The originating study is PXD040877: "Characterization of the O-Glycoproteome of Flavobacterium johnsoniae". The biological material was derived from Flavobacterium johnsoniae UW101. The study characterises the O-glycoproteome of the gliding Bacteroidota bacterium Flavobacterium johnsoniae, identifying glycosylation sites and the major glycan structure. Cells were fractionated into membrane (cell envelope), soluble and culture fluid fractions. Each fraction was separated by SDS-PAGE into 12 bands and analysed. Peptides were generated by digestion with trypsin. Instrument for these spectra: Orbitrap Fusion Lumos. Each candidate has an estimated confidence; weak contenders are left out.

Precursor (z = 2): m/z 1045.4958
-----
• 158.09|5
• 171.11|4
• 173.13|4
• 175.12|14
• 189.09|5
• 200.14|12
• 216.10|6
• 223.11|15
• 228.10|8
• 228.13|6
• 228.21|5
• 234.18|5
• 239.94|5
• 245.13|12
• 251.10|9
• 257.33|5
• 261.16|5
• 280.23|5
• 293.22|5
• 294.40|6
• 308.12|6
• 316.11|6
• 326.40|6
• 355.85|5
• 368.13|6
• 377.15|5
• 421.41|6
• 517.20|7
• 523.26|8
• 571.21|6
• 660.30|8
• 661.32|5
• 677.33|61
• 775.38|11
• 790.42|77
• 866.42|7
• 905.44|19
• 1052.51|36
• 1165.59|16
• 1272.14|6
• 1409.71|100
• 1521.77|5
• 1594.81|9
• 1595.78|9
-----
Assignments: [(175.12, "y1+"), (523.26, "y5+"), (677.33, "y7+"), (790.42, "y8+"), (905.44, "y9+"), (1052.51, "y10+"), (1165.59, "y11+"), (1409.71, "y13+"), (251.10, "b2+"), (308.12, "b3+"), (158.09, "y1-NH3+"), (660.30, "y7-NH3+"), (223.11, "a2+"), (189.09, "internal-ST"), (245.13, "internal-PF"), (261.16, "internal-FL")]
Top candidate: SYGSTGQPFLFDLPGGGYAR 99%
Precursor mass error: -6.4 ppm | Intensity explained: 69% | Bonds covered: 10 of 19 | Protein: Peptidase family S41-like protein (Fjoh_2226, A5FHR8) | Residues: 384-403 | Measured neutral mass: 2088.977 Da | Stretches of unproven order: S1-Y2, S4-Q7, P8-F9, P14-G15, G16-A19